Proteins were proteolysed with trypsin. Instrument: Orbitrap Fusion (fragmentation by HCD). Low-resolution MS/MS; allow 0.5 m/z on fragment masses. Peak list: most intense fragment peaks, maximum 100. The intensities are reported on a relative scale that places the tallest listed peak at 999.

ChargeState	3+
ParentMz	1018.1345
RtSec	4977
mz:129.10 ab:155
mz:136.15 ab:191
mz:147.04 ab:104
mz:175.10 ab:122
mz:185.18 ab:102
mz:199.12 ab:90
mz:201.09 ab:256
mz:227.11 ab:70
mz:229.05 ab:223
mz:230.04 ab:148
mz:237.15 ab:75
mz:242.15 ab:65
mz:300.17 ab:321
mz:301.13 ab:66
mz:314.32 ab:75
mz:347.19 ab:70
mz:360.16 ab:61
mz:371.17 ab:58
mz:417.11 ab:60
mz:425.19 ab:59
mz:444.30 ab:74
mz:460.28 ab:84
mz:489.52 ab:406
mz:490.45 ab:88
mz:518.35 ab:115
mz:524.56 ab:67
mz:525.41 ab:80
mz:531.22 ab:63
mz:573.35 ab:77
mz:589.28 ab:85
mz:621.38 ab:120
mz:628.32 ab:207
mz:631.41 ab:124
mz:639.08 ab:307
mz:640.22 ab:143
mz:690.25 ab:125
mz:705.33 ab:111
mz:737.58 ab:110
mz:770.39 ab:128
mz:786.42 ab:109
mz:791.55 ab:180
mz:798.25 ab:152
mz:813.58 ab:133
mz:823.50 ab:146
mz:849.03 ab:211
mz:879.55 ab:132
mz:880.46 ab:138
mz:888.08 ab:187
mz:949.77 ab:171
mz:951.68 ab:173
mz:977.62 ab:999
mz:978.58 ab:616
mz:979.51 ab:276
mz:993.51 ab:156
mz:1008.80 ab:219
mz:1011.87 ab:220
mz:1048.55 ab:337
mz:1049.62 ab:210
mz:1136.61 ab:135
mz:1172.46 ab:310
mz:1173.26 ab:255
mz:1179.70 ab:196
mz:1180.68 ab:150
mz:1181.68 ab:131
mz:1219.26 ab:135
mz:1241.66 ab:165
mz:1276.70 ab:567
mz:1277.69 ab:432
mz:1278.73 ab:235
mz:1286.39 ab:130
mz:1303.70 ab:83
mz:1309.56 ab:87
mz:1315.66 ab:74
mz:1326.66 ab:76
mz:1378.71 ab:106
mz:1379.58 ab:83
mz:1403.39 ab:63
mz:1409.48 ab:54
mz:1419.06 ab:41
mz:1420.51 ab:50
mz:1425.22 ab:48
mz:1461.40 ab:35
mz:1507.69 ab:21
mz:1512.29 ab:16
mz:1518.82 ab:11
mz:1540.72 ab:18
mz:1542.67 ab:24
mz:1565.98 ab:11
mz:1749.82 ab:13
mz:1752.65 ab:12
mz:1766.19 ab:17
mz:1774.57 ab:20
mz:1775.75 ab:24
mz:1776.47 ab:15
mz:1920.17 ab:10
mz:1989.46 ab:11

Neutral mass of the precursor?
3051.382 Da. Working: subtract the proton mass 1.00728 from the m/z, then multiply by 3.

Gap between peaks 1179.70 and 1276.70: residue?
The peaks are 97.00 apart, matching proline (P) with residue mass 97.05.

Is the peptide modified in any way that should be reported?
No, there is none to report.

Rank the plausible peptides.
MDCQECPEGYRVTYTPMAPGSYLISIK (confident)

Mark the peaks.
129.10 y1-H2O; 136.15 imm(Y); 147.04 y1; 229.05 b2-H2O; 242.15 y2-H2O; 347.19 y3; 460.28 y4; 489.52 y9^2; 573.35 y5; 589.28 b5-H2O; 639.08 y12^2; 823.50 y7; 880.46 y8; 977.62 y9; 978.58 y9 iso1; 993.51 b9; 1048.55 y10; 1049.62 y10 iso1; 1172.46 y21^2; 1179.70 y11; 1180.68 y11 iso1; 1276.70 y12; 1277.69 y12 iso1; 1461.40 y26^2; 1540.72 y14

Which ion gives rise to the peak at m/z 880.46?
Ion: y8. m/z: 880.46. Corresponds to the last 8 residues (GSYLISIK), charge 1+.

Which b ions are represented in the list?
b9.

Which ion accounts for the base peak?
m/z 977.62 corresponds to y9, i.e. the last 9 residues (PGSYLISIK), charge 1+.